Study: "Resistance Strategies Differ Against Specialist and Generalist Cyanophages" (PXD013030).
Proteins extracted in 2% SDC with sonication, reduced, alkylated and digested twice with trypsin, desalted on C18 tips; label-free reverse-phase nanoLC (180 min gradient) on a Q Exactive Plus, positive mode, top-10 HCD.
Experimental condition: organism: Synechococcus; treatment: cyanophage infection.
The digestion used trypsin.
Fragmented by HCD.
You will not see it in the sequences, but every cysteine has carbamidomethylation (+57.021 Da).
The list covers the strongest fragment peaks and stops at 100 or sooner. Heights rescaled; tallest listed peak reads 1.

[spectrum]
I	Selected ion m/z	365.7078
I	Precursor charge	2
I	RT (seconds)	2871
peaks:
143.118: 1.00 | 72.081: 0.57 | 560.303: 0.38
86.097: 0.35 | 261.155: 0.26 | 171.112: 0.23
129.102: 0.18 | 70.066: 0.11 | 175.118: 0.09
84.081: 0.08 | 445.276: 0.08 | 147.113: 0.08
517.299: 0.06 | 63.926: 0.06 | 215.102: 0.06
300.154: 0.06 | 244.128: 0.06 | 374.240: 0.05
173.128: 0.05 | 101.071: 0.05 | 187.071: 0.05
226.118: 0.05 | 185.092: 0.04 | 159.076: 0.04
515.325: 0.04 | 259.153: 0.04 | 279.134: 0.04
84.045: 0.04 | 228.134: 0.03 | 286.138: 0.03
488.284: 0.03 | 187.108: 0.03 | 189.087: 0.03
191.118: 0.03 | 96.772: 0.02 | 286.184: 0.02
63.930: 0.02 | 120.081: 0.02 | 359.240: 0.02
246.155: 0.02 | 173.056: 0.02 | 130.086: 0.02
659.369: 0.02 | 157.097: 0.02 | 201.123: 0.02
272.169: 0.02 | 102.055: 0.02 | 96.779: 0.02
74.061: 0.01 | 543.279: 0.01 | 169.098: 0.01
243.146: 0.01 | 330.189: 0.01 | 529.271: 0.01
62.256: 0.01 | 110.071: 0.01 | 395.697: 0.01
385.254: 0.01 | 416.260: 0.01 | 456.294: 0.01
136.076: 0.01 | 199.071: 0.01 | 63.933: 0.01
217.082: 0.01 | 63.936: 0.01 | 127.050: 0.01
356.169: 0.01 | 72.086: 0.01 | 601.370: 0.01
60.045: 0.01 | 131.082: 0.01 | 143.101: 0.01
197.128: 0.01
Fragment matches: y1+ 147.113, y2+ 261.155, y3+ 374.240, y4+ 445.276, y5+ 560.303, y6+ 659.369, y6++ 330.189, b2+ 171.112, b3+ 286.138, y1-H2O+ 129.102, y1-NH3+ 130.086, y2-H2O+ 243.146, y2-NH3+ 244.128, y5-NH3+ 543.279, a2+ 143.118, internal-DA-CO 159.076, internal-DA 187.071, internal-VD-CO 187.108, internal-VD 215.102, internal-IN 228.134, internal-DAI 300.154, immonium V 72.081, immonium K-NH3 84.081, immonium L/I 86.097
What it could be:
* AVDAINK	very strong
Elemental formula: C31H55N9O11
Monoisotopic mass: 729.4021 Da
Precursor neutral mass: 729.401 Da
Specificity: one end was not made by the enzyme